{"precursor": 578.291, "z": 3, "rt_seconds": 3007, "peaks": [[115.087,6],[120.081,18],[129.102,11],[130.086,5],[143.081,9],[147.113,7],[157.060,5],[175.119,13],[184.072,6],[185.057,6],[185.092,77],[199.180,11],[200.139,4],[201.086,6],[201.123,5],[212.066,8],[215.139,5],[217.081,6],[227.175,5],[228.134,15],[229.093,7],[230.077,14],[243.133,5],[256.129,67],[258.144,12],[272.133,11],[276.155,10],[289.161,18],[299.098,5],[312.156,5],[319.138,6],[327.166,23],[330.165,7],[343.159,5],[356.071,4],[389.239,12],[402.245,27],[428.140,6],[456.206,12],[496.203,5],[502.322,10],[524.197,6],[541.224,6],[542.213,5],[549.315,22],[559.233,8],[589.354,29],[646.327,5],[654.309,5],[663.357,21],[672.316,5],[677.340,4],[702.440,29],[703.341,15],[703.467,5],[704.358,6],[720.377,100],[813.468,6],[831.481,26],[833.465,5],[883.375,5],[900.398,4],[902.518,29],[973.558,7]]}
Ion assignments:
| m/z | ion |
|---|---|
| 175.119 | y1 |
| 289.161 | y2 |
| 402.245 | y3 |
| 549.315 | y4 |
| 663.357 | y5 |
| 720.377 | y6 |
| 833.465 | y7 |
| 230.077 | b2 |
| 559.233 | b5 |
| 672.316 | b6 |
| 900.398 | b8 |
| 272.133 | y2-NH3 |
| 646.327 | y5-NH3 |
| 212.066 | b2-H2O |
| 299.098 | b3-H2O |
| 428.140 | b4-H2O |
| 541.224 | b5-H2O |
| 542.213 | b5-NH3 |
| 654.309 | b6-H2O |
| 883.375 | b8-NH3 |
| 312.156 | internal SEL-H2O |
| 319.138 | internal GNF |
| 330.165 | internal SEL |
| 120.081 | imm(F) |
Peptide: N(+0.98)NSELLNNLGNFINR - likely, 70%; else NN(+0.98)SELLNNLGNFINR - long shot, 25%
Same sequence; the site is what is uncertain.
Organism: Homo sapiens | Neutral mass: 1731.851 Da

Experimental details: The sample originates from Homo sapiens. Proteins were proteolysed with trypsin. Precursor fragmentation: HCD.